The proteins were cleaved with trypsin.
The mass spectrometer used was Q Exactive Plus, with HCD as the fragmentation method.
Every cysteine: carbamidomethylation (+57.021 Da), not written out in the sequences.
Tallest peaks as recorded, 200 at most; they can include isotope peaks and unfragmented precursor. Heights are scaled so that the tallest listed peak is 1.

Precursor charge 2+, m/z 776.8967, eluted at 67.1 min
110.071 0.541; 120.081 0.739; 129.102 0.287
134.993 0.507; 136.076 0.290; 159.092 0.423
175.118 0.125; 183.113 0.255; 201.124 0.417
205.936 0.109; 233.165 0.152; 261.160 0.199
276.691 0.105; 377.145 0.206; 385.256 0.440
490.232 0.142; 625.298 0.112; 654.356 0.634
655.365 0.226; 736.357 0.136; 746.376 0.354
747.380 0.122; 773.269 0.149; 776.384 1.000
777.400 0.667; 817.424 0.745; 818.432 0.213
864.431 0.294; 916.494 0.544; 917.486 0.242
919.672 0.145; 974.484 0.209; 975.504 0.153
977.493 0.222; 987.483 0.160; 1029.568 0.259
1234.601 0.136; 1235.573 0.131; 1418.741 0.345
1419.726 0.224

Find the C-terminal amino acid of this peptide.
Residue: arginine (R).

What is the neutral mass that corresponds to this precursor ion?
Neutral mass = 2 × (m/z − 1.00728) = 1551.779 Da.

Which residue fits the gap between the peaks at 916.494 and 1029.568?
The match is leucine or isoleucine (L/I): gap 113.074, residue mass 113.084.

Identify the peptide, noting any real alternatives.
FGGDFLVYPGDPLR [high, 99%]

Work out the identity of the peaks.
120.081 F immonium
136.076 Y immonium
175.118 y1
233.165 FL-CO internal
261.160 FL internal
377.145 b4
385.256 y3
654.356 y6
736.357 b7
817.424 y7
818.432 y7 isotope
916.494 y8
1029.568 y9

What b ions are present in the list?
b4 and b7.

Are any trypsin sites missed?
No.

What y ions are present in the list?
y1, y3, y6, y7, y8 and y9.

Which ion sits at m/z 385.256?
The peak at m/z 385.256 belongs to y3, i.e. the last 3 residues (PLR), charge 1+.